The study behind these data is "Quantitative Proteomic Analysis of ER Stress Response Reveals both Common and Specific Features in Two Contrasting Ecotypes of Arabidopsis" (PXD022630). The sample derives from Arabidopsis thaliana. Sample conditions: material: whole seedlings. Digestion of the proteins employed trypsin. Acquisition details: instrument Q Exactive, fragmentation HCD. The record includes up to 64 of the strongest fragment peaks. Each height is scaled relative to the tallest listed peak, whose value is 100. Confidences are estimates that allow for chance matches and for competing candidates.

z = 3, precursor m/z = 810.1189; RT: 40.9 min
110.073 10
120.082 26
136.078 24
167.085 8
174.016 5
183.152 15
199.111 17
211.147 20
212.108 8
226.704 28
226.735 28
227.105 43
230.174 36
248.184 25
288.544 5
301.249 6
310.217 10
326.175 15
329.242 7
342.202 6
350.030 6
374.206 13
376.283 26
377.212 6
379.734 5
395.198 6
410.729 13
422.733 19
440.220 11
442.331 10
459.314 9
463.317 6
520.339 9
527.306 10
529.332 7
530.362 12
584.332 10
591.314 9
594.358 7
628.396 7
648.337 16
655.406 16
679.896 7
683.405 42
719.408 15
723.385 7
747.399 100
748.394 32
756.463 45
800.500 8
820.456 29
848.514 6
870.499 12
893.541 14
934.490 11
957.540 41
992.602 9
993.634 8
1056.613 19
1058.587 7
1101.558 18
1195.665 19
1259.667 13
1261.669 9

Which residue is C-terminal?
Lysine, written K.

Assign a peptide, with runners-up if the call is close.
[TMT6plex]-M[Oxidation]VDGVPLVIPEVNPEAM[Oxidation]K[TMT6plex] (prob. 99%)

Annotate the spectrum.
| m/z | ion |
|---|---|
| 747.399 | b5 |
| 756.463 | y5-CH4SO |
| 683.405 | b5-CH4SO |
| 957.540 | b7 |
| 230.174 | intact tag |
| 748.394 | b5 13C |
| 820.456 | y5 |
| 376.283 | y1 |
| 1195.665 | y9-CH4SO |
| 1056.613 | b8 |
| 648.337 | b4 |
| 326.175 | internal PEV |
| 719.408 | a5 |
| 893.541 | b7-CH4SO |
| 410.729 | y5²⁺ |
| 1259.667 | y9 |
| 870.499 | y6-CH4SO |
| 530.362 | y3-CH4SO |
| 934.490 | y6 |
| 440.220 | internal PEVN |
| 584.332 | b4-CH4SO |
| 310.217 | internal VPL |
| 527.306 | b3-CH4SO |
| 591.314 | b3 |
| 992.602 | b8-CH4SO |
| 459.314 | y2-CH4SO |
| 594.358 | y3 |
| 377.212 | b1 |

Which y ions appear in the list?
y1, y3, y5, y6 and y9.

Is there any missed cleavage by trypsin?
It has none.

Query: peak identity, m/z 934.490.
Identity of m/z 934.490: y6 - the last 6 residues (NPEAMK), charge 1+.

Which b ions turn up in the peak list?
b1, b3, b4, b5, b7 and b8.